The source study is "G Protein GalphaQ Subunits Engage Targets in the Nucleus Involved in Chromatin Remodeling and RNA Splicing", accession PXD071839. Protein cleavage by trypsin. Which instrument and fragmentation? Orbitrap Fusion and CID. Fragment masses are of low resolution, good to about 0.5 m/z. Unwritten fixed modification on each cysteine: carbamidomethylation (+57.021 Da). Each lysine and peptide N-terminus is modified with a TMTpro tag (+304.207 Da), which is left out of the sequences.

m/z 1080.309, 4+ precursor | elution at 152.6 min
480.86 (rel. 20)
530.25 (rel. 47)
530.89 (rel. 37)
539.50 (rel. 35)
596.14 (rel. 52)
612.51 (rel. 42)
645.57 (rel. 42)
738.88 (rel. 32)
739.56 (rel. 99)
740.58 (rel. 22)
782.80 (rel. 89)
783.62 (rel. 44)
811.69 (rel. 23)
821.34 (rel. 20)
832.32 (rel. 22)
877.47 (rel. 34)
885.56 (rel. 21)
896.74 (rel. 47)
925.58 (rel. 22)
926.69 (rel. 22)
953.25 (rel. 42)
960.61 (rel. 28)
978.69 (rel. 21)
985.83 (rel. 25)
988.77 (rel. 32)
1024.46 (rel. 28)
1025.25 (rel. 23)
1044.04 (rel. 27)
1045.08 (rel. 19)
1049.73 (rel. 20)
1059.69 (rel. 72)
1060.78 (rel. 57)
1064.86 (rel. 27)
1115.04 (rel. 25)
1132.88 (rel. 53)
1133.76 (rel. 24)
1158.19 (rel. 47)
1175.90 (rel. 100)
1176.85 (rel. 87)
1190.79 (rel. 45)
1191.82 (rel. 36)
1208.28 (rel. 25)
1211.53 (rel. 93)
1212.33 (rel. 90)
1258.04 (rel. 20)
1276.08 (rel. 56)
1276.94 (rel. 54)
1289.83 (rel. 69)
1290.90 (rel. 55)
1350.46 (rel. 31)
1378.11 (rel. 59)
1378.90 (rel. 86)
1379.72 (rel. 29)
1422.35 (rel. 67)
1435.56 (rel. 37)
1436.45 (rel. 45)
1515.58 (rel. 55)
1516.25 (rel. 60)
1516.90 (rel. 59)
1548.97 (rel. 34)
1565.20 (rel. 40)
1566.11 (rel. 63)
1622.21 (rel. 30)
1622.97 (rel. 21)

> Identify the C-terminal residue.
Arginine [R].

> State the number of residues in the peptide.
Number of residues: 40.

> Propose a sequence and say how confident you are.
SVGDTLTVLVCDGFEASTDAALEVSPGVIANPFAAGIGHR
Match probability: 0.99

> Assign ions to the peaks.
539.50: y5; 925.58: y9; 612.51: y12^2+ +IAN; 832.32: y17^2+; 953.25: y19^2+ +LE; 988.77: y20^2+ +A; 1024.46: y21^2+ +A; 1175.90: y24^2+ +STD; 1211.53: y25^2+ +A; 1276.08: y26^2+ +E; 1435.56: y29^2+ +DGF; 1515.58: y30^2+ +C; 1565.20: y31^2+ +V; 1258.04: y37^3+; 877.47: b6; 978.69: b7 +T; 1190.79: b9 +VL; 1289.83: b10 +V; 960.61: b7-18; 1378.11: b24^2+ or y28^2+; 1191.82: b9 M+1; 1290.90: b10 M+1

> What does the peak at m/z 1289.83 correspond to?
The annotation at m/z 1289.83 is b10, which stands for the first 10 residues (SVGDTLTVLV), charge 1+.

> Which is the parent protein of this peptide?
Protein scribble homolog (SCRIB, Q14160), residues 1179 to 1218.